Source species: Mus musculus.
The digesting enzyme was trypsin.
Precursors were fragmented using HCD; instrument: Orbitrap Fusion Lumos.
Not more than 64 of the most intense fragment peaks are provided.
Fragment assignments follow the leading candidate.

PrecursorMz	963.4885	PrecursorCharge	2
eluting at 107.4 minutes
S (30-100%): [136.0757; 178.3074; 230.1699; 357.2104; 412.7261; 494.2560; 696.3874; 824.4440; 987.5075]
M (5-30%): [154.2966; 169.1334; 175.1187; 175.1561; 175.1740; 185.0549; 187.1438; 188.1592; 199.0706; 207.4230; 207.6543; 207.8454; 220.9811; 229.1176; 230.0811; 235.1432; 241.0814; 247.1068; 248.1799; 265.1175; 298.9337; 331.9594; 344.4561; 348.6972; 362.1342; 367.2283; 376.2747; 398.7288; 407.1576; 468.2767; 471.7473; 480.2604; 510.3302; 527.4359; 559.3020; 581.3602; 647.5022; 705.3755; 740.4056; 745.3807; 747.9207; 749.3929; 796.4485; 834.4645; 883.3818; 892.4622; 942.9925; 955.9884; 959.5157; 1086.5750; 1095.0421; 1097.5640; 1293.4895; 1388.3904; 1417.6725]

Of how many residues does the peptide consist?
It contains 14 residues.

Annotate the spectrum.
367.2283: b1+
468.2767: b2+
581.3602: b3+
696.3874: b4+
824.4440: b5+
987.5075: b6+
1086.5750: b7+
1417.6725: b10+
796.4485: a5+
959.5157: a6+
407.1576: internal DQY
136.0757: Y immonium
230.1699: cleaved tag

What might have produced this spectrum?
[TMT6plex]-HTLDQYVESDYTLL [0.99]